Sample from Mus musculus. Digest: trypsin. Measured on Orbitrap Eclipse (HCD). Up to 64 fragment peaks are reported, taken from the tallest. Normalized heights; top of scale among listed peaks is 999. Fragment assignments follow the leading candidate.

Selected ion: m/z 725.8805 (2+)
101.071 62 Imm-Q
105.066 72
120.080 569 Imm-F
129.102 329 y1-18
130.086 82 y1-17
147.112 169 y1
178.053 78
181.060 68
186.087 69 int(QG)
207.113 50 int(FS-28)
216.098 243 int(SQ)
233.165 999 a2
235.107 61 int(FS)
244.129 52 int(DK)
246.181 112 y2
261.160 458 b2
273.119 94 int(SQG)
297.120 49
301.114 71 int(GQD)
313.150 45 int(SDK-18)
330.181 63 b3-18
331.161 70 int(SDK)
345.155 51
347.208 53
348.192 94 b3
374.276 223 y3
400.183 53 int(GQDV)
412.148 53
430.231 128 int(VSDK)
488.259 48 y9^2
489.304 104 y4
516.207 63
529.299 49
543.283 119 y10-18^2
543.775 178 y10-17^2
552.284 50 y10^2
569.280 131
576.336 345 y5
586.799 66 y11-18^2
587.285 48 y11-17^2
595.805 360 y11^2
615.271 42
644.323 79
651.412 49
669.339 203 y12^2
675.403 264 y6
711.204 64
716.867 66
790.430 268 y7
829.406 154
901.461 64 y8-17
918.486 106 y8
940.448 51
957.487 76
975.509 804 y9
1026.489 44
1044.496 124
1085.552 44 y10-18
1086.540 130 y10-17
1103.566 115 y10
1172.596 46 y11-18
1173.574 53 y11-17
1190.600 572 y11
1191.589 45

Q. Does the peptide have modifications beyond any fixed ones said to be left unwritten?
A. No modifications to list.

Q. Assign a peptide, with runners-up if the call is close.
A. LFSQGQDVSDKVK 99%

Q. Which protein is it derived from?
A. Afadin (Afdn, Q9QZQ1), residues 1793 to 1805.

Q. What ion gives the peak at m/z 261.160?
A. m/z 261.160, ion b2, the first 2 residues (LF), charge 1+.

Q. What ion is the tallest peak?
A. At m/z 233.165 the ion is a2, which denotes the first 2 residues (LF), charge 1+, minus CO.